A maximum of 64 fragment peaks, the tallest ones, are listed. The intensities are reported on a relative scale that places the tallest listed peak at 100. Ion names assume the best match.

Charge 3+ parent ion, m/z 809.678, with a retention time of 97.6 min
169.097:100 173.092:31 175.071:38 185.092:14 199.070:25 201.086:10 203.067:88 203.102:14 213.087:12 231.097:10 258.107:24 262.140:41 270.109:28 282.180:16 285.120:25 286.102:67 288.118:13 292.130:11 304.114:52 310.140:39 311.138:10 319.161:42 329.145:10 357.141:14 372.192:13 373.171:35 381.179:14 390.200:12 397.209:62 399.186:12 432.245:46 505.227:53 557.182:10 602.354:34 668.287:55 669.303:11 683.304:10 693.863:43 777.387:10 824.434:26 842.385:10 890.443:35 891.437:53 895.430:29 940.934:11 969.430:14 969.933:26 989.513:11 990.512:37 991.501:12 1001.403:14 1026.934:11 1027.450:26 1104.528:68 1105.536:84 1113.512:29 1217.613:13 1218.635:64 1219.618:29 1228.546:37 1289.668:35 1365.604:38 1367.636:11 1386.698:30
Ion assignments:
y(2)+: 262.14
y(3)+: 390.20
y(4)+: 505.23
y(5)+: 668.29
y(7)+: 895.43
y(9)+: 1113.51
y(10)+: 1228.55
y(11)+: 1365.60
y(11)++: 683.30
y(16)++: 940.93
y(17)++: 969.43
y(18)++: 1026.93
b(2)+: 203.07
b(3)+: 304.11
y(3)-H2O+: 372.19
y(3)-NH3+: 373.17
b(3)-H2O+: 286.10
b(4)-H2O+: 357.14
a(2)+: 175.07
int DTA-H2O: 270.11
int DTA: 288.12
y(17)++ isotope: 969.93
Sequence: SDTADGGDTELHDAFNLYDQDK
Certainty: confident, 99%
Alternative assignments: none
Formula: C101H147N27O43
Calculated monoisotopic mass: 2426.0146 Da
Explained intensity: 37%
Backbone bonds with an ion: 13 of 21
Source protein: EF-hand domain-containing protein (LOC100783572, A0A0R4J3Q2)
Position in protein: 95-116
Precursor neutral mass: 2426.012 Da
Order taken from the database: S1-D2, G7-L11, A14-F15, N16-L17, D21-K22
Probable co-eluting peptide: ETPAIDVC[Carbamidomethyl]QGLLGDK/2 at m/z 808.41, with b(2)+ 231.10, y(3)+ 319.16, b(4)+ 399.19, y(4)+ 432.25, y(6)+ 602.35, y(8)+ 890.44, y(9)+ 989.51, y(10)+ 1104.53, y(11)+ 1217.61

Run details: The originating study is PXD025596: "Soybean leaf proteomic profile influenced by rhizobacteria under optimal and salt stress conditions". Sample from Glycine max. Recorded for this sample: material: leaf; setting: growth chamber, vermiculite; time: 28 days after planting. Enzymatic digestion was performed using trypsin. Source instrument: Q Exactive HF.